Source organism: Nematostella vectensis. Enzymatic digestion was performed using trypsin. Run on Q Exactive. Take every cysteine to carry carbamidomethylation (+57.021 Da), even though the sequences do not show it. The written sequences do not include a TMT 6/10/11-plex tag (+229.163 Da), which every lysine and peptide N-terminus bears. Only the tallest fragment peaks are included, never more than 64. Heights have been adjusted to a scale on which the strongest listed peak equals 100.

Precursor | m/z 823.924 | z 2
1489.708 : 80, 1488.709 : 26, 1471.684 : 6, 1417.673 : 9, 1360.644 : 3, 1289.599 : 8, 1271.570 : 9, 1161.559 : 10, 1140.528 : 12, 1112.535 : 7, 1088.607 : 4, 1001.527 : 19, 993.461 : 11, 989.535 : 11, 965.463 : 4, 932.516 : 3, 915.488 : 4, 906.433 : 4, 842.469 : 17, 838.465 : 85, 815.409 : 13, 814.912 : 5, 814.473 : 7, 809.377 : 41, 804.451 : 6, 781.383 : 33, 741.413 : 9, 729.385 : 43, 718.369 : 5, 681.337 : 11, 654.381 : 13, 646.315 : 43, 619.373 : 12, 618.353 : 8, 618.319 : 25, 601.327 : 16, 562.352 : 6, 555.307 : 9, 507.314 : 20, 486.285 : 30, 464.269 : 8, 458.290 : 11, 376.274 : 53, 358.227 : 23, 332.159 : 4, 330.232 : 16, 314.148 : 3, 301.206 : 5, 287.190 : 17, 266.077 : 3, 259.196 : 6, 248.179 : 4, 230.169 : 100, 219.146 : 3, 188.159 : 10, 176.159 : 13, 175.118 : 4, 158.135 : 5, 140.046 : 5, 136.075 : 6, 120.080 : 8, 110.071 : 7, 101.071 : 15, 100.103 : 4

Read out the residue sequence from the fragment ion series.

Precursor m/z 823.924, charge 2+, neutral mass 1645.833 Da.

y ions in order from the C-terminus, measured from water plus a proton (19.018):
y1 376.274: +357.256 = K(+229.16)
y2 507.314: +131.040 = M
y3 654.381: +147.067 = F
y4 741.413: +87.032 = S
y5 838.465: +97.052 = P
y6 1001.527: +163.062 = Y
y7 1161.559: +160.032 = C(+57.02)
y9 1360.644: +199.085 = possibly A + Q (order not shown)
Intact peptide (MH+) less the final y ion: 286.20 = G with the terminal +229.16

For the b series, read from the N-terminus and start from a proton (1.007):
b1 287.190: +286.183 = G with the terminal +229.16
b2 358.227: +71.037 = A
b3 486.285: +128.058 = Q
b4 646.315: +160.030 = C(+57.02)
b5 809.377: +163.062 = Y
b6 906.433: +97.056 = P
b7 993.461: +87.028 = S
b8 1140.528: +147.067 = F
b9 1271.570: +131.042 = M
Delta mass, final b ion to full peptide (MH+ minus water): 357.26 = K(+229.16)

The peptide matched here is GAQCYPSFMK; its mass is calculated as 1645.836 Da.

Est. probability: 0.99
Fragment matches:
376.274 y_1
507.314 y_2
654.381 y_3
741.413 y_4
838.465 y_5
1001.527 y_6
1161.559 y_7
1360.644 y_9
287.190 b_1
358.227 b_2
486.285 b_3
646.315 b_4
809.377 b_5
906.433 b_6
993.461 b_7
1140.528 b_8
1271.570 b_9
259.196 a_1
330.232 a_2
458.290 a_3
618.319 a_4
781.383 a_5
965.463 a_7
1112.535 a_8
814.912 precursor-H2O++
815.409 precursor-NH3++
314.148 int. PSF-H2O
332.159 int. PSF
101.071 immonium Q
120.080 immonium F
136.075 immonium Y
230.169 cleaved tag